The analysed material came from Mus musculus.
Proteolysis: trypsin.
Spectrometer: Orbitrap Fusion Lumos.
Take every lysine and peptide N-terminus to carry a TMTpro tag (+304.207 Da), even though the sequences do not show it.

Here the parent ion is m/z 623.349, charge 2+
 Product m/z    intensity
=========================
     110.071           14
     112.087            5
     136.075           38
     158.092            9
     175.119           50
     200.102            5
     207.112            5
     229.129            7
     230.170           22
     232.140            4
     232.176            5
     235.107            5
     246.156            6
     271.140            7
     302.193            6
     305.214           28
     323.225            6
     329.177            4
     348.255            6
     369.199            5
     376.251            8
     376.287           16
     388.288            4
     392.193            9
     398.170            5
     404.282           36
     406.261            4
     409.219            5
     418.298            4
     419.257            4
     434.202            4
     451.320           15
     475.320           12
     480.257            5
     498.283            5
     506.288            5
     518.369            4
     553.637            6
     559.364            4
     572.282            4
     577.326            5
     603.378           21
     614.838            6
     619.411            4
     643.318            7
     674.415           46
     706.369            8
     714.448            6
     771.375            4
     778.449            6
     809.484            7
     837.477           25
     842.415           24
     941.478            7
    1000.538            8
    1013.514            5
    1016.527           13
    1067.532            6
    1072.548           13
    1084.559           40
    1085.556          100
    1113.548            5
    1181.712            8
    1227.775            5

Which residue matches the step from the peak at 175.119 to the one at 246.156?
The difference is 71.037, which corresponds to alanine (A), residue mass 71.037.

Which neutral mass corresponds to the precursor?
Applying (m/z − 1.00728) × 2 yields 1244.683 Da.

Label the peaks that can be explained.
175.119 -> y(1) | 674.415 -> b(4) | 136.075 -> imm(Y) | 404.282 -> b(1) | 305.214 -> intact tag | 837.477 -> b(5) | 842.415 -> y(7) | 603.378 -> b(3) | 376.287 -> a(1) | 475.320 -> b(2) | 158.092 -> y(1)-NH3 | 392.193 -> y(3)-NH3 | 1000.538 -> b(6) | 229.129 -> y(2)-NH3 | 271.140 -> AQA internal | 809.484 -> a(5) | 643.318 -> y(5) | 614.838 -> precursor-NH3++ | 246.156 -> y(2) | 207.112 -> AY-CO internal | 409.219 -> y(3) | 398.170 -> AYY internal | 112.087 -> imm(R-NH3) | 235.107 -> AY internal | 200.102 -> AQ internal | 572.282 -> y(4) | 434.202 -> AQAY internal | 771.375 -> y(6)

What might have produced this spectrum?
VAQAYYAR [0.99]

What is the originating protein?
Unconventional myosin-Ib (Myo1b, P46735), residues 342 to 349.

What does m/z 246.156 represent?
The annotation at m/z 246.156 is y(2), which stands for the last 2 residues (AR), charge 1+.

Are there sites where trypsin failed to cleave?
There are none.